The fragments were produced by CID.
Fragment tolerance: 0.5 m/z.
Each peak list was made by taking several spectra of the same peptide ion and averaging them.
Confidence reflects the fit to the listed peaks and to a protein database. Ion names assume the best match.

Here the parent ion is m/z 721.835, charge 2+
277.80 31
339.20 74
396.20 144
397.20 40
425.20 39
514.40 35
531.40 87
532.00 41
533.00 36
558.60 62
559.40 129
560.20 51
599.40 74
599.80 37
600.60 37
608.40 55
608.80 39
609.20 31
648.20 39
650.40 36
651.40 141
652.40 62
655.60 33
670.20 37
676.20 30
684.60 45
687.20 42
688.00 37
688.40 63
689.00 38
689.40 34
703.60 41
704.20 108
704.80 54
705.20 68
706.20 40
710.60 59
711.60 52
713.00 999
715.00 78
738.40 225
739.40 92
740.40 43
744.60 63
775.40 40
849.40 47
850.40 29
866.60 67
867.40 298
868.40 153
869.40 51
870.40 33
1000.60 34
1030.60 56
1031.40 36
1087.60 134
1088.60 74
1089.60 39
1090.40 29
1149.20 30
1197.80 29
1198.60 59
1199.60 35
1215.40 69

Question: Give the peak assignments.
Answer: 425.20 y3 +FMK; 651.40 y5 +PE; 738.40 y6 +S; 867.40 y7 +E; 1030.60 y8 +Y; 1087.60 y9 +G; 849.40 y7-H2O; 1198.60 y10-NH3; 339.20 b3-NH3; 396.20 b4-NH3; 559.40 b5-NH3; 688.40 b6-NH3; 775.40 b7-NH3; 1000.60 b9-H2O; 713.00 parent-H2O++; 397.20 b4-NH3 13C; 652.40 y5 13C; 739.40 y6 13C; 868.40 y7 13C; 1031.40 y8 13C; 1088.60 y9 13C; 1199.60 y10-NH3 13C

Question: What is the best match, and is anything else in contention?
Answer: QVQGYESPEFMK
Estimated probability: 0.99

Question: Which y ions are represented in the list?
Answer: y3, y5, y6, y7, y8 and y9.

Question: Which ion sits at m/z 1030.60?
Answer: The ion y8 accounts for m/z 1030.60: the last 8 residues (YESPEFMK), charge 1+.